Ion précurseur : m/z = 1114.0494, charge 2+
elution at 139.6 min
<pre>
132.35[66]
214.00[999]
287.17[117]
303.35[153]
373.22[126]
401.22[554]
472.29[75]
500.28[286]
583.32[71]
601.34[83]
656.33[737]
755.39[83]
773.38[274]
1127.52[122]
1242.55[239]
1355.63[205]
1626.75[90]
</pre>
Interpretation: [+26.0157]-IFNVTGDVIDGGEEVPADTPR (prob. 90%)
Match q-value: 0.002
Measured neutral mass: 2226.084 Da
Order taken from the database: I1-F2, G6-D7, G11-E14, P16-D18, T19-R21
Assignments: y3 = 373.22; y6 = 656.33; y7 = 755.39; y11 = 1127.52; y12 = 1242.55; y13 = 1355.63; y16 = 1626.75; b2 = 287.17; b3 = 401.22; b4 = 500.28; b5 = 601.34; b7 = 773.38; b5-H2O = 583.32; a4 = 472.29

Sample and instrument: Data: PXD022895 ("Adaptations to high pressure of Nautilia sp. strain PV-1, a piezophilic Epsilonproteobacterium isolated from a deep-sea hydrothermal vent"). The sample derives from Nautilia sp. PV-1. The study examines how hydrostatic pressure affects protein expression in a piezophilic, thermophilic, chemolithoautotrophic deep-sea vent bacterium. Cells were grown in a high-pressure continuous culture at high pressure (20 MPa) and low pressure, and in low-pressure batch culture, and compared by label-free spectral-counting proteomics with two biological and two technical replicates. Recorded for this sample: strain: PV-1; material: cells; genome: NZ_CP026530. Digest: trypsin. Recorded on Q Exactive HF.